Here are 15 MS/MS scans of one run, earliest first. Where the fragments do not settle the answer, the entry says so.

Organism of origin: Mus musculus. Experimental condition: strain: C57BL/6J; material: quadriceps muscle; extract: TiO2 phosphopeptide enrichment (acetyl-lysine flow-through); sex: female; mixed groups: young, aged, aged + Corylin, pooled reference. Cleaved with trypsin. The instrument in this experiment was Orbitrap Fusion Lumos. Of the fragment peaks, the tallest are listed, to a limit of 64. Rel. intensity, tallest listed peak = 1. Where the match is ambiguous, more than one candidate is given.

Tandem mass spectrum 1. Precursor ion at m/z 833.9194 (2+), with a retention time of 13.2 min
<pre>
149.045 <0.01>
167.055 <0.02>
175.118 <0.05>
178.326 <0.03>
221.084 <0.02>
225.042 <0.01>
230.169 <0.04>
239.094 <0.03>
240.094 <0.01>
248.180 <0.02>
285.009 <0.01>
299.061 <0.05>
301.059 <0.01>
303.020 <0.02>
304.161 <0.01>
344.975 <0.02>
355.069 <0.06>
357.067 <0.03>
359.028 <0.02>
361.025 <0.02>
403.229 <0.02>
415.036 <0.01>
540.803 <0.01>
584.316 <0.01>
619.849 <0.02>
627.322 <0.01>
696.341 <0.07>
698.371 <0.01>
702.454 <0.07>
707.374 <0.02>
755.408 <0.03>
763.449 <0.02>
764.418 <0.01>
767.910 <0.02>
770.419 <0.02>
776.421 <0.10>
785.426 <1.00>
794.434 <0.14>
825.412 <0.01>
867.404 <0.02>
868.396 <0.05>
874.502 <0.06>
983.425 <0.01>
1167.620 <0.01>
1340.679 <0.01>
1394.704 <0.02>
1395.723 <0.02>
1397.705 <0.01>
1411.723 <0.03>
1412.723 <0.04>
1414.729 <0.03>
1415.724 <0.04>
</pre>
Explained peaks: y6-98 (696.341), b2 (702.454), y1 (175.118), whole tag (230.169), y8-98 (867.404), y3 (403.229), prec-17^2 (825.412), y5 (627.322), y2 (304.161)
ID: (+229.16)-K(+229.16)DGNS(+79.97)HSVER
Match probability: 85%
Other contenders: (+229.16)-K(+229.16)DGNSHS(+79.97)VER - 5%
Same sequence; the site is what is uncertain.
Calculated mass: 1665.8241 Da
Species: Mus musculus

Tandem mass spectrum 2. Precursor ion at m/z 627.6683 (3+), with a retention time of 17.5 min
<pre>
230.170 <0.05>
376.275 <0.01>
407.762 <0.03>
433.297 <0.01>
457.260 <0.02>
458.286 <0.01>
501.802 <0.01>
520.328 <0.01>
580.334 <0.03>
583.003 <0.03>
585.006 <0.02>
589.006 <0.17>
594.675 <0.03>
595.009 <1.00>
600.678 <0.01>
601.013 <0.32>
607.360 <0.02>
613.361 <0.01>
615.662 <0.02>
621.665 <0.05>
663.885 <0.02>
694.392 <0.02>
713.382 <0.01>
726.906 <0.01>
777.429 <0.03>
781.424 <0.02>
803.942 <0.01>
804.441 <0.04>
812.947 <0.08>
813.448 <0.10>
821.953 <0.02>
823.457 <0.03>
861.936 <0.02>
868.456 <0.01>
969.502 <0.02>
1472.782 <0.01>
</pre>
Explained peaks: prec-98^3 (595.009), whole tag (230.170), prec-18^3 (621.665), y9^2 (663.885), b3-98 (457.260), y11-98^2 (726.906), y1 (376.275), y8^2 (613.361)
ID: (+229.16)-TGS(+79.97)TSSSSSGK(+229.16)K(+229.16)
Match probability: 85%
Calculated mass: 1879.9861 Da
Species: Mus musculus

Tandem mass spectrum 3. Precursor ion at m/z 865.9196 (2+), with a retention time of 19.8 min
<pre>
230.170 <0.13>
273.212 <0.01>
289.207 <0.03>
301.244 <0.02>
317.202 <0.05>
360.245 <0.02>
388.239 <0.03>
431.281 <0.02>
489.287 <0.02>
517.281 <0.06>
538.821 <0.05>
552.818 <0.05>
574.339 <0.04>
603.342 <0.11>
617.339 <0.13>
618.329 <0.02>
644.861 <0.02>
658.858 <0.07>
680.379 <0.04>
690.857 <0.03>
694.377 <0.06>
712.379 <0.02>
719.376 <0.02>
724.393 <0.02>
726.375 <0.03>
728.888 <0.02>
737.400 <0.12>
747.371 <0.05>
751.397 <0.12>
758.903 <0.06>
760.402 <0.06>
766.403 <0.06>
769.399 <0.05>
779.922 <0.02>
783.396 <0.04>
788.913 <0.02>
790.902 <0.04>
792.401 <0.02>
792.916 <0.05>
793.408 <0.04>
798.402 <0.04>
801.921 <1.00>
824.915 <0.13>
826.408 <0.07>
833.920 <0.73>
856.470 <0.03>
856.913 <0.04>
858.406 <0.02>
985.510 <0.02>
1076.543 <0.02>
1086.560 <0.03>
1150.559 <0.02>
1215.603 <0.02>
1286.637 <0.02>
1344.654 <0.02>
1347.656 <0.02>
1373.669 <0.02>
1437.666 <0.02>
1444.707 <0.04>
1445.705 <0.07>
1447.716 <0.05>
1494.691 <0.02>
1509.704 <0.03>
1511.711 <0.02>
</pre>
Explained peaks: prec-64^2 (833.920), whole tag (230.170), b7^2 (617.339), b3 (517.281), b5 (747.371), b1 (317.202), b6^2 (552.818), prec-18^2 (856.913), b10^2 (783.396), b8^2 (690.857), b2 (388.239), b9^2 (726.375), a1 (289.207), a5 (719.376), b4 (618.329), a2 (360.245), y8-64 (1150.559), a3 (489.287)
ID: (+229.16)-SAETEK(+229.16)EM(+15.99)ANM(+15.99)
Match probability: 90%
Calculated mass: 1729.8268 Da

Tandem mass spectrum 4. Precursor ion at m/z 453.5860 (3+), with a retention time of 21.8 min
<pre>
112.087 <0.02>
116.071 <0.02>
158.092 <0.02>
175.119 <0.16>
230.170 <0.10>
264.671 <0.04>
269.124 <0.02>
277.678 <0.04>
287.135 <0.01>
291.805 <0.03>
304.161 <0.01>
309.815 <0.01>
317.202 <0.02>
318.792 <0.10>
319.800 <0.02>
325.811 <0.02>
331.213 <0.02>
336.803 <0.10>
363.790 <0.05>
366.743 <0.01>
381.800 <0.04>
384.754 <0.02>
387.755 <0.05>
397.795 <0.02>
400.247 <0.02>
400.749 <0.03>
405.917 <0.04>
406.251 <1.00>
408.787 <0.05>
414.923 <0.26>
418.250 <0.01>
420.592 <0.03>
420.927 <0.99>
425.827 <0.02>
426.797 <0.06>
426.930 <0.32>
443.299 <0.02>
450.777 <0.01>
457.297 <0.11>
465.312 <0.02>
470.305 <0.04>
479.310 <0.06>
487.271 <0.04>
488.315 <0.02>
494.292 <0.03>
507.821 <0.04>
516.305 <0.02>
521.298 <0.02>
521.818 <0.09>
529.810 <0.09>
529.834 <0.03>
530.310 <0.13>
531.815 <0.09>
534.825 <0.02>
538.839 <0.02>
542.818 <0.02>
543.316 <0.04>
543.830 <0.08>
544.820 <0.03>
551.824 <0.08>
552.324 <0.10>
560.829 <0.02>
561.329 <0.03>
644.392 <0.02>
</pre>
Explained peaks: prec-98^3 (420.927), y1 (175.119), whole tag (230.170), b6-98^2 (543.830), b5-98^2 (479.310), y4^2 (387.755), b3-98 (487.271), y1-17 (158.092), y3-17 (644.392), imm. R-17 (112.087), y3^2 (331.213), b1 (317.202), b2 (418.250), y2-17 (287.135), y2 (304.161)
ID: (+229.16)-STS(+79.97)LK(+229.16)ER
Match probability: 95%
Other contenders: (+229.16)-ST(+79.97)SLK(+229.16)ER - 5%
Same sequence; the site is what is uncertain.
Calculated mass: 1357.7372 Da
Species: Mus musculus

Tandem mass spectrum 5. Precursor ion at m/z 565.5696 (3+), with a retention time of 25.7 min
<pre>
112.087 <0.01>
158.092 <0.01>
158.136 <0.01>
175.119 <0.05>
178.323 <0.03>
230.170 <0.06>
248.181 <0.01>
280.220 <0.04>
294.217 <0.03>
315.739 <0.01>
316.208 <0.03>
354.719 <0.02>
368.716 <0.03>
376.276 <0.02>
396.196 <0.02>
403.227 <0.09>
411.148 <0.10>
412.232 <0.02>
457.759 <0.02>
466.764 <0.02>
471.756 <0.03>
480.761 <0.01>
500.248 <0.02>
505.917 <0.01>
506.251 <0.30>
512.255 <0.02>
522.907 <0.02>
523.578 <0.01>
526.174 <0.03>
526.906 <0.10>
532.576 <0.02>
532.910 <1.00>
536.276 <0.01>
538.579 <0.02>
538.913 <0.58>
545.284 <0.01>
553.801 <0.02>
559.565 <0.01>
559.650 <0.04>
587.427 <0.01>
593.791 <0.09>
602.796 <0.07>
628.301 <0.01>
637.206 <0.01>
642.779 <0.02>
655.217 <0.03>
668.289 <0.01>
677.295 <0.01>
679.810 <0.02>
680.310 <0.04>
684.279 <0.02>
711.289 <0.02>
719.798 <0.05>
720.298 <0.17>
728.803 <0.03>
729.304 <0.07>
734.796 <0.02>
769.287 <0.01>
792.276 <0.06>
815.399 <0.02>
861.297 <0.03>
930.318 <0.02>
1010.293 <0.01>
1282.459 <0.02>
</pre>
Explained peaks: prec-98^3 (532.910), y3 (411.148), b6-98^2 (593.791), b3-98^2 (403.227), whole tag (230.170), y6 (792.276), y1 (175.119), y4 (526.174), b4-98^2 (471.756), y7-98 (861.297), b1^2 (294.217), y5 (655.217), b2^2 (368.716), b6^2 (642.779), b5-98^2 (536.276), prec-18^3 (559.565), y8-98 (1010.293), y5-18 (637.206), y1-17 (158.092), b7-98^2 (668.289), imm. R-17 (112.087), b1 (587.427)
ID: (+229.16)-K(+229.16)C(+45.99)S(+79.97)HEDC(+45.99)SR
Match probability: 99%
Calculated mass: 1693.6852 Da
Species: Mus musculus

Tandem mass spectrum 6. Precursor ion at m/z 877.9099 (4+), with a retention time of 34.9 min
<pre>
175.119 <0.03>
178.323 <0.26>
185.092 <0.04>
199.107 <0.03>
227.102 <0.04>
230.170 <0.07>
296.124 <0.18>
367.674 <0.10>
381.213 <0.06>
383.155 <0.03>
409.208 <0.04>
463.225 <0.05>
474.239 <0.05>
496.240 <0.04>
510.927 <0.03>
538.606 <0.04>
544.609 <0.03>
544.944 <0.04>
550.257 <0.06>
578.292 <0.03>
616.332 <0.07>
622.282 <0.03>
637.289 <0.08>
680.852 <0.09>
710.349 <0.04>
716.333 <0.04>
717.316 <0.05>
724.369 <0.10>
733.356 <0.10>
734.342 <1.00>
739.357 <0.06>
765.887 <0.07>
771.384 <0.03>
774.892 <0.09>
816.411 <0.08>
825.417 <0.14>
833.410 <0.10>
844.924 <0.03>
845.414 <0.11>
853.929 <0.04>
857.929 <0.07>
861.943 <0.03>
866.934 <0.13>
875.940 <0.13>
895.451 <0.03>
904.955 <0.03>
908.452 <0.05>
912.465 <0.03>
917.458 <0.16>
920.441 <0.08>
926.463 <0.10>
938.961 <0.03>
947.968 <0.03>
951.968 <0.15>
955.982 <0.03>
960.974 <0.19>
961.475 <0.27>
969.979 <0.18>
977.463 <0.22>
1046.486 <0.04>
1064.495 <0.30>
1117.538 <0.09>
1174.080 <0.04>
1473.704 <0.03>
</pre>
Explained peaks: y8 (734.342), y12 (1064.495), b14-98^2+i (961.475), y11 (977.463), b14-98^2 (960.974), b13-18^2 (917.458), b11^2 (825.417), b12^2 (875.940), b12-18^2 (866.934), y9 (833.410), b9^2 (724.369), b13^2 (926.463), y8^2 (367.674), b8^2 (680.852), b10^2 (774.892), b17-98^2 (1117.538), y7 (637.289), b11-18^2 (816.411), y10 (920.441), whole tag (230.170), b10-18^2 (765.887), b7^2 (616.332), y6 (550.257), b2 (474.239), y8-17 (717.316), y5 (463.225), b18-98^2 (1174.080), internal-SP (185.092), y8-18 (716.333), internal-PE (227.102), y12-18 (1046.486), y1 (175.119), internal-PE-28 (199.107)
ID: (+229.16)-EDK(+229.16)SPSEESTTTTS(+79.97)PESISGSVPSSGSSGR
Match probability: 60%
Other contenders: (+229.16)-EDK(+229.16)SPSEESTTTTSPES(+79.97)ISGSVPSSGSSGR - 20%; (+229.16)-EDK(+229.16)SPSEESTTTT(+79.97)SPESISGSVPSSGSSGR - 5%
Same sequence; the site is what is uncertain.
Species: Mus musculus

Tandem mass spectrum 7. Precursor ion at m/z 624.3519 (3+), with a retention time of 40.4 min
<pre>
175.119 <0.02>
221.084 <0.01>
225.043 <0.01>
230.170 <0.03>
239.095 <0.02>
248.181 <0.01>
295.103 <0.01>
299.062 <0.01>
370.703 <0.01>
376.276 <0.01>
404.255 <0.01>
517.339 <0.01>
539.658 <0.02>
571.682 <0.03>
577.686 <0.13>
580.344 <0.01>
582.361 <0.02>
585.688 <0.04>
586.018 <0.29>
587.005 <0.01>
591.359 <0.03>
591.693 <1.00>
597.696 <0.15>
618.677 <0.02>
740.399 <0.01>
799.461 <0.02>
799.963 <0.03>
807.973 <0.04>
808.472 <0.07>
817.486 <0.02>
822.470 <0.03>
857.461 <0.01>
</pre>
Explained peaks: prec-98^3 (591.693), whole tag (230.170), prec-17^3 (618.677), y1 (175.119), y4^2 (404.255), y6^2 (517.339), b5-98^2 (370.703), b5-98 (740.399)
ID: (+229.16)-NNRGS(+79.97)LLFQK(+229.16)R
Match probability: 90%
Calculated mass: 1870.0344 Da
Species: Mus musculus

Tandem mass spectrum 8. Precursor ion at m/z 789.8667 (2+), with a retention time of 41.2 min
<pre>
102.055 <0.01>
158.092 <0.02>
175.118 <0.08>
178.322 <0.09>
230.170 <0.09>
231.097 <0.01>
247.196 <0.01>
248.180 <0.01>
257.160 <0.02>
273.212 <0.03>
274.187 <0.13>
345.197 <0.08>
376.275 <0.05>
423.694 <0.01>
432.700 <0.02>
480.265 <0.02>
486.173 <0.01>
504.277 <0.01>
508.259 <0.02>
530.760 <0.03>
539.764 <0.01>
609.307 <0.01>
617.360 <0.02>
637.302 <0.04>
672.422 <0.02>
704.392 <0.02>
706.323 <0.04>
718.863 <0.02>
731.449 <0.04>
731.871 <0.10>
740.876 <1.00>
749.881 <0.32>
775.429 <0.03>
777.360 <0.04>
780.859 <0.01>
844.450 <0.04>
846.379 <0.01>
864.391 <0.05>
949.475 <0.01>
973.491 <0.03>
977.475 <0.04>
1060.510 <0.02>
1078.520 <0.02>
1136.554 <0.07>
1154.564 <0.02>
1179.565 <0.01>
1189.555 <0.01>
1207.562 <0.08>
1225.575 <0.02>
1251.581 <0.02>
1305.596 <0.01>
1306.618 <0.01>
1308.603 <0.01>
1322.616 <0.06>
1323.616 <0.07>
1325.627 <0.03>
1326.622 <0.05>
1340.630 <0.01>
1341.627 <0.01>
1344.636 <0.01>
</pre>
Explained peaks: prec-98^2 (740.876), y2 (274.187), whole tag (230.170), b1 (345.197), b9-98 (1207.562), y1 (175.118), y10-98 (1136.554), b6-98 (864.391), b4-98 (706.323), b3 (637.302), y8-98 (844.450), b5-98 (777.360), b7-98 (977.475), y7 (775.429), y9-98 (973.491), b2 (508.259), y2-17 (257.160), b8-98 (1078.520), y1-17 (158.092), y5 (617.360), a2 (480.265), y6 (704.392), internal-TE (231.097), y4 (504.277), prec-18^2 (780.859), a3 (609.307), imm. E (102.055)
ID: (+229.16)-DYES(+79.97)ASLTEVR
Match probability: 99%
Calculated mass: 1577.7177 Da
Species: Mus musculus

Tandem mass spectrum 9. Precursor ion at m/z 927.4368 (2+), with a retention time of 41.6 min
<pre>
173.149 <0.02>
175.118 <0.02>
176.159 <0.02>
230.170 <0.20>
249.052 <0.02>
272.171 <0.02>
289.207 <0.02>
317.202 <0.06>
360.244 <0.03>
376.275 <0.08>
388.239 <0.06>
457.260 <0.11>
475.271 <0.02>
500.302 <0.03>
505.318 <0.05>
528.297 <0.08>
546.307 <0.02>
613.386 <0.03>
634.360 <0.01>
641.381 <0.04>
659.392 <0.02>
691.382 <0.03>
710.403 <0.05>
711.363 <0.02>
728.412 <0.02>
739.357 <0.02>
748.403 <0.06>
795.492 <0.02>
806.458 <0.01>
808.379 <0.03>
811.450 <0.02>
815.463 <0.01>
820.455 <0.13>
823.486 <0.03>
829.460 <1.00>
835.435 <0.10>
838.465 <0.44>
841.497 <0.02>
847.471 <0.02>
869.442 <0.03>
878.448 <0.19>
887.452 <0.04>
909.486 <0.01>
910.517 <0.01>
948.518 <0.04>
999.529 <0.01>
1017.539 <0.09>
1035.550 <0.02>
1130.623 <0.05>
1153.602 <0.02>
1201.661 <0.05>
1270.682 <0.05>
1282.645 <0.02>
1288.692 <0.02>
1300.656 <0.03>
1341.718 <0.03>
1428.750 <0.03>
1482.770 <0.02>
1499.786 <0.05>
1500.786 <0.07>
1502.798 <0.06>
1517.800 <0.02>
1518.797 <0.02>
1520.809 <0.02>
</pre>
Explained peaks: whole tag (230.170), prec-98^2 (878.448), b3-98 (457.260), y6 (835.435), y8-98 (1017.539), y1 (376.275), b4-98 (528.297), b1 (317.202), y5 (748.403), b2 (388.239), y9-98 (1130.623), y2 (505.318), y10-98 (1201.661), y7 (948.518), b5-98 (641.381), a2 (360.244), y4 (691.382), b6-98 (808.379), a1 (289.207), b5 (739.357), a5 (711.363), y3 (634.360)
ID: (+229.16)-SAS(+79.97)ALS(+79.97)ISGGEEK(+229.16)
Match probability: 95%
Calculated mass: 1852.8626 Da

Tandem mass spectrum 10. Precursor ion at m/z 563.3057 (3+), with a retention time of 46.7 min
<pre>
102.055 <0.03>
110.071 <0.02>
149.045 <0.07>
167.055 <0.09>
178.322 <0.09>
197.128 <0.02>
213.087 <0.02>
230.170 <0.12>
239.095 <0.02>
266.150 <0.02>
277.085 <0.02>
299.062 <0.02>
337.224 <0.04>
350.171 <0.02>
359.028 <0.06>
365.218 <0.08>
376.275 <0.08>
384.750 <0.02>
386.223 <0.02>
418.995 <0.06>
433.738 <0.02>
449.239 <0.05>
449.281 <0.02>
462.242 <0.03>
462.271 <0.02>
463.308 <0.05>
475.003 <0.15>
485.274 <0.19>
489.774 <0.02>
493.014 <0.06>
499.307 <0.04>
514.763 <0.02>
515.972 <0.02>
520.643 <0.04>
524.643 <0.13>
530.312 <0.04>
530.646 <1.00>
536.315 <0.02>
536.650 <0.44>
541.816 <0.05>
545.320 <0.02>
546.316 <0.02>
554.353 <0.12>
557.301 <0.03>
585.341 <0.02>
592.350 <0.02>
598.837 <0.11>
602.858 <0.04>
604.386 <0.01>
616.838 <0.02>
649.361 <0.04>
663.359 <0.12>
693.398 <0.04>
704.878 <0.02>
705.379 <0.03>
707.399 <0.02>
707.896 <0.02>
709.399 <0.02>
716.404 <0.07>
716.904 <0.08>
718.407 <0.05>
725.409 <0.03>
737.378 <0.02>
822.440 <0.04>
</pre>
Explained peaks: prec-98^3 (530.646), whole tag (230.170), y1 (376.275), y2 (463.308), y8^2 (602.858), b3-98 (499.307), y4 (693.398), y5 (822.440), imm. E (102.055), prec-18^3 (557.301), y6^2 (489.774), y3 (592.350), b2-98 (386.223), b5-98^2 (384.750), b5^2 (433.738), y7^2 (546.316)
ID: (+229.16)-S(+79.97)SLLRETESK(+229.16)
Match probability: 55%
Other contenders: (+229.16)-SS(+79.97)LLRETESK(+229.16) - 45%
Same sequence; the site is what is uncertain.
Species: Mus musculus

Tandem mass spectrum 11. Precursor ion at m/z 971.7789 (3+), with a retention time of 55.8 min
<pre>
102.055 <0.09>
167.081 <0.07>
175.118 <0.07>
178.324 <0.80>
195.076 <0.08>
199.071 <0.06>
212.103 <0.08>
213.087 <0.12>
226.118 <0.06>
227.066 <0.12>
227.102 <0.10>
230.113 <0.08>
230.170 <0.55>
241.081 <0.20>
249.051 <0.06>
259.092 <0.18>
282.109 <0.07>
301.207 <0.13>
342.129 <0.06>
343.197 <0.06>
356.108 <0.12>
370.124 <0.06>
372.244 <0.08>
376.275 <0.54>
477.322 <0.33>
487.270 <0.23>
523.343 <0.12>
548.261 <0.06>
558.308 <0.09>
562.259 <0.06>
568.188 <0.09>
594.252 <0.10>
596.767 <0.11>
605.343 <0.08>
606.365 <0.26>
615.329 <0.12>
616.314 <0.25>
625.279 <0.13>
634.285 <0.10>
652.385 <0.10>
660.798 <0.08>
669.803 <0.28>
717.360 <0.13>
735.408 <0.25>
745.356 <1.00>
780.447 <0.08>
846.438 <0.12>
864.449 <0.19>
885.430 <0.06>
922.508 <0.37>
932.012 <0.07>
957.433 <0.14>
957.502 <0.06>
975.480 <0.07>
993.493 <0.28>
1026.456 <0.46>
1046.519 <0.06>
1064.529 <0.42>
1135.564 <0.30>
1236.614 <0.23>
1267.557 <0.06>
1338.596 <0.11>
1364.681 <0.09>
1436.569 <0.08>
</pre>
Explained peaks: b5 (745.356), whole tag (230.170), y1 (376.275), b8-98 (1026.456), y7 (1064.529), y2 (477.322), y8 (1135.564), y6 (993.493), y3 (606.365), y4 (735.408), b4 (616.314), b3 (487.270), y9 (1236.614), internal-EE-18 (241.081), y5 (864.449), internal-EE (259.092), b7 (957.433), a5 (717.360), b1 (301.207), internal-PD (213.087), y5-18 (846.438), b12-98 (1338.596), internal-EP (227.102), imm. E (102.055), y10 (1364.681), internal-QT-18 (212.103), b12 (1436.569), internal-QT (230.113), b2 (372.244), y6-18 (975.480), internal-EPD (342.129), b11-98 (1267.557), y7-18 (1046.519), internal-LQT (343.197)
ID: (+229.16)-AADEEPDS(+79.97)PSGALQTAAEEEETK(+229.16)
Match probability: 98%
Calculated mass: 2912.3218 Da
Species: Mus musculus

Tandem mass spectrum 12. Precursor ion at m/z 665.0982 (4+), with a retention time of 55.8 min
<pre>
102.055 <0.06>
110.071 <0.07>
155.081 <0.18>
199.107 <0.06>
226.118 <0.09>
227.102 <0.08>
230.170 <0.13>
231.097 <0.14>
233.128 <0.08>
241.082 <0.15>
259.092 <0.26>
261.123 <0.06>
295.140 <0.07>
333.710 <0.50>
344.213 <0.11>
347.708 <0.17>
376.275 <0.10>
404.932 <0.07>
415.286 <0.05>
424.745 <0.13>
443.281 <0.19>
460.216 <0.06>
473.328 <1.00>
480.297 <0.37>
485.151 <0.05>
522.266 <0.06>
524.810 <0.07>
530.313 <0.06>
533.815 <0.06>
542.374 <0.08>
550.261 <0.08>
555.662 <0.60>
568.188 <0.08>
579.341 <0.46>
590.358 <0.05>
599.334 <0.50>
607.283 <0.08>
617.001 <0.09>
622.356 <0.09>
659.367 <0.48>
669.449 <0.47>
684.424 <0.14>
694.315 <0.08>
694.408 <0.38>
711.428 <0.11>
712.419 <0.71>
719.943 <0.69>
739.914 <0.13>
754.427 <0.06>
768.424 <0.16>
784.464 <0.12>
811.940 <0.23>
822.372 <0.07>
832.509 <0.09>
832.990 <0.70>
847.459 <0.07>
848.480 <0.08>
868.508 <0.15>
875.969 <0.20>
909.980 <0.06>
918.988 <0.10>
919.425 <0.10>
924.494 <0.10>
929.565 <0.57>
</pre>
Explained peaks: y2 (473.328), b5-98 (712.419), y6 (929.565), b4-98 (599.334), y4 (669.449), y13^2 (811.940), y15^2 (875.969), b2 (443.281), y12^2 (768.424), whole tag (230.170), y11^2 (739.914), b1 (344.213), y1 (376.275), y16^2 (924.494), y5 (832.509), internal-PGA (226.118), internal-PSDLH (550.261), imm. H (110.071), y14^2 (847.459), y7^2 (533.815), b3 (530.313), y8^2 (590.358), a2 (415.286)
ID: (+229.16)-NVSS(+79.97)LPGASGPSDLHPYPVPK(+229.16)
Match probability: 90%
Other contenders: (+229.16)-NVS(+79.97)SLPGASGPSDLHPYPVPK(+229.16) - 10%
Same sequence; the site is what is uncertain.
Calculated mass: 2656.3668 Da
Species: Mus musculus

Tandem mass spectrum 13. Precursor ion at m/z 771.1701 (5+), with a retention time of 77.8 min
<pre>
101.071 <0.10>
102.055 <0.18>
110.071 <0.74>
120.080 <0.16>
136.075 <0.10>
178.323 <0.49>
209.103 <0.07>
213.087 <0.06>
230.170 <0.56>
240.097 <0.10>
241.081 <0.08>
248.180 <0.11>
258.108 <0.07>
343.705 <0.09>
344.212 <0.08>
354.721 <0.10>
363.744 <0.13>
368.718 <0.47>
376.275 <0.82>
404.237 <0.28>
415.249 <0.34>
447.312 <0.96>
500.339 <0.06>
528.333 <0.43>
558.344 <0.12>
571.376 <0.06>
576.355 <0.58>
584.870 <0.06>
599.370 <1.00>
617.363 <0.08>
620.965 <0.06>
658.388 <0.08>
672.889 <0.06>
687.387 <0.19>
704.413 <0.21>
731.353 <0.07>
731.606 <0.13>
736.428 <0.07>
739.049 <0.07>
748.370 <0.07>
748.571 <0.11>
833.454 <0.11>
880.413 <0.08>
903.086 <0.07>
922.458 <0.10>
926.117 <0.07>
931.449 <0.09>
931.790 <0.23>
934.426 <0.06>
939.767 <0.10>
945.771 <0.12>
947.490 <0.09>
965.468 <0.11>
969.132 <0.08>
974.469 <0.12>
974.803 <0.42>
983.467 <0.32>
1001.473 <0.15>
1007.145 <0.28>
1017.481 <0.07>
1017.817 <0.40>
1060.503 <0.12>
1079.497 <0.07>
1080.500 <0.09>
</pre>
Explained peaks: b4 (599.370), y2 (447.312), y1 (376.275), imm. H (110.071), y3 (576.355), whole tag (230.170), b5^2 (368.718), b3 (528.333), b2 (415.249), b6^2 (404.237), y4 (704.413), y4-17 (687.387), imm. E (102.055), y3-18 (558.344), y5 (833.454), imm. Q (101.071), internal-EQ-18 (240.097), imm. Y (136.075), y4-18^2 (343.705), y13^2 (947.490), b1 (344.212), internal-AH (209.103), y15^2 (1079.497), b5 (736.428), internal-EQ (258.108), b11-98^2 (672.889), a3 (500.339), a4 (571.376)
ID: (+229.16)-NALAHALQS(+79.97)ARHDC(+45.99)DLLREQYEEEQEAK(+229.16)
Match probability: 98%
Calculated mass: 3850.8174 Da
Species: Mus musculus

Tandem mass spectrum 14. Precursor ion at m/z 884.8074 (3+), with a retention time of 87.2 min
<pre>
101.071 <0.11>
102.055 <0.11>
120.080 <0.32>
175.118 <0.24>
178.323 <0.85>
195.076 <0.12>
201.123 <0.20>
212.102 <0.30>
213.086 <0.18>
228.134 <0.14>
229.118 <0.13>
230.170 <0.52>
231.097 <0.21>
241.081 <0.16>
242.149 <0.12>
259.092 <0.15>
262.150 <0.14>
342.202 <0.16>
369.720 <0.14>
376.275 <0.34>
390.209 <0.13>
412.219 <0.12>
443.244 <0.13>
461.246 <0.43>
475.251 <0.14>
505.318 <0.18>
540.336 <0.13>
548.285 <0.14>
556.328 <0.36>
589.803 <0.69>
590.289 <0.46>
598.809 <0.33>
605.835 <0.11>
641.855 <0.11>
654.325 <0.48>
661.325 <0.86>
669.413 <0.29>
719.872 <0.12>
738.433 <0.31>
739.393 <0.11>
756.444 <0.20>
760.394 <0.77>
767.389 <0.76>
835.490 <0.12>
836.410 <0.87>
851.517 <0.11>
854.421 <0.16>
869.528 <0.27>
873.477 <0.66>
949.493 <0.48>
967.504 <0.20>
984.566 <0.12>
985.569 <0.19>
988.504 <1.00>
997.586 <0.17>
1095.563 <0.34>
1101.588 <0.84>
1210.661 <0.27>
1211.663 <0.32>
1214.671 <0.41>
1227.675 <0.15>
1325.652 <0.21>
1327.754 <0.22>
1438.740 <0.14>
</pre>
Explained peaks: y9 (988.504), b6-18 (836.410), y6 (661.325), y10 (1101.588), y7 (760.394), b5 (767.389), y8 (873.477), whole tag (230.170), b7-18 (949.493), y5 (590.289), y4 (461.246), y11 (1214.671), b4-98 (556.328), b8 (1095.563), b5-98 (669.413), b7-98 (869.528), y1 (175.118), y12 (1327.754), b10 (1325.652), internal-TE (231.097), internal-LS (201.123), b7 (967.504), b6-98 (756.444), internal-TE-18 (213.086), b8-98 (997.586), internal-LLD (342.202), b6 (854.421), b10-98 (1227.675), y2 (262.150), b11 (1438.740), y3 (390.209), internal-LD (229.118), b3-98 (443.244), internal-LQ (242.149), imm. E (102.055), a5 (739.393), imm. Q (101.071)
ID: (+229.16)-SGS(+79.97)LLSLQTELLLDLVAEAQSR
Match probability: 85%
Other contenders: (+229.16)-S(+79.97)GSLLSLQTELLLDLVAEAQSR - 15%
Same sequence; the site is what is uncertain.
Calculated mass: 2651.3986 Da
Species: Mus musculus

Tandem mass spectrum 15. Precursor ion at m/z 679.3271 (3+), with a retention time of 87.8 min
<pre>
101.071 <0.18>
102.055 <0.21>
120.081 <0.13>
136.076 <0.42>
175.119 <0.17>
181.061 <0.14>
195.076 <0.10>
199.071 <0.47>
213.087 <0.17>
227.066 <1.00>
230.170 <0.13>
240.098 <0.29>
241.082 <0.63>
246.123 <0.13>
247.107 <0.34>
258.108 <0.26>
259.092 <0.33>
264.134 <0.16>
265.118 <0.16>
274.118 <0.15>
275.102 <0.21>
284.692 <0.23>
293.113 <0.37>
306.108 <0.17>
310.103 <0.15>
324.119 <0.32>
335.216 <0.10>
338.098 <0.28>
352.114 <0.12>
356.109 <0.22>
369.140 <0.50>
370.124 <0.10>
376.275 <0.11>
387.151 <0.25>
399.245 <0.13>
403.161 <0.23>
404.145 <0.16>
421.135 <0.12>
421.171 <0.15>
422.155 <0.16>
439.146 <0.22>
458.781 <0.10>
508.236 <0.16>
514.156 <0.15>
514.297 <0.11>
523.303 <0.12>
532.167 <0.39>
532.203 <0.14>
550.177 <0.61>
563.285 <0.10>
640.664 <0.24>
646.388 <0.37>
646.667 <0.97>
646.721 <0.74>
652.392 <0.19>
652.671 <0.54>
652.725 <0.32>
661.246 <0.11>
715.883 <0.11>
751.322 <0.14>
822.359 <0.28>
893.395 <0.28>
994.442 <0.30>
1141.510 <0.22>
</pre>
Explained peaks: prec-98^3 (646.667), y2 (324.119), y9 (994.442), y8 (893.395), y7 (822.359), b3-98^2 (284.692), y10 (1141.510), imm. E (102.055), imm. Q (101.071), y1 (175.119), y4 (508.236), y6 (751.322), imm. F (120.081), b5-98^2 (399.245), whole tag (230.170), b7-98^2 (523.303), b11-98^2 (715.883), b7-18^2 (563.285), b4-98^2 (335.216)
ID: (+229.16)-RLS(+79.97)TQFTAANELAC(+45.99)R
Match probability: 90%
Other contenders: (+229.16)-RLST(+79.97)QFTAANELAC(+45.99)R - 5%
Same sequence; the site is what is uncertain.
Calculated mass: 2034.9583 Da
Species: Mus musculus